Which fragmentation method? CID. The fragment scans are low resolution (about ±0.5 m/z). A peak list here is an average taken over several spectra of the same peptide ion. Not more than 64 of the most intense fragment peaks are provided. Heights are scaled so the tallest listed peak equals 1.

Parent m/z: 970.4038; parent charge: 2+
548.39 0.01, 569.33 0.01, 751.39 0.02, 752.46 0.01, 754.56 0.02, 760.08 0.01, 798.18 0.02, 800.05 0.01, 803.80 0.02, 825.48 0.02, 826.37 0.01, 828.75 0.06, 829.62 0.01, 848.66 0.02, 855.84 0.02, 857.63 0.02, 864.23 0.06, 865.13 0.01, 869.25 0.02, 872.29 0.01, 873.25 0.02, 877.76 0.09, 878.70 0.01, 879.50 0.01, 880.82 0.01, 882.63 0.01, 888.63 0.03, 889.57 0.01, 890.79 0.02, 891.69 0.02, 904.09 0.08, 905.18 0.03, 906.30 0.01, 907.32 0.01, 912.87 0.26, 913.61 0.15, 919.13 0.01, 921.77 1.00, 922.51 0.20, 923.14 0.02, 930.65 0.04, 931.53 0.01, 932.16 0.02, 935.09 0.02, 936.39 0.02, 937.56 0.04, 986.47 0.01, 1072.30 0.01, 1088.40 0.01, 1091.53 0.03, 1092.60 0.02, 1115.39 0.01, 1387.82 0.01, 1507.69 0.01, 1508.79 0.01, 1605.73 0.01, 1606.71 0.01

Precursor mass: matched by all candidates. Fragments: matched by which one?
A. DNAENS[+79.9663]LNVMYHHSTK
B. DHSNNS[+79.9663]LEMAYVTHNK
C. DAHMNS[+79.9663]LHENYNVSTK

DAHMNS[+79.9663]LHENYNVSTK, candidate C.

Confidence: high
Peak assignments: 751.39 is b7-H3PO4, 752.46 is b7-H3PO4 isotope, 754.56 is b13-H3PO4++, 825.48 is y7, 826.37 is y7 isotope, 828.75 is y14-H3PO4++, 864.23 is y15-H3PO4++, 877.76 is y14++, 904.09 is y15-H2O++, 912.87 is y15++, 921.77 is prec-H3PO4++, 936.39 is y8-H2O, 937.56 is y8-NH3, 1091.53 is y9, 1092.60 is y9 isotope, 1507.69 is b13-H3PO4, 1508.79 is b13-H3PO4 isotope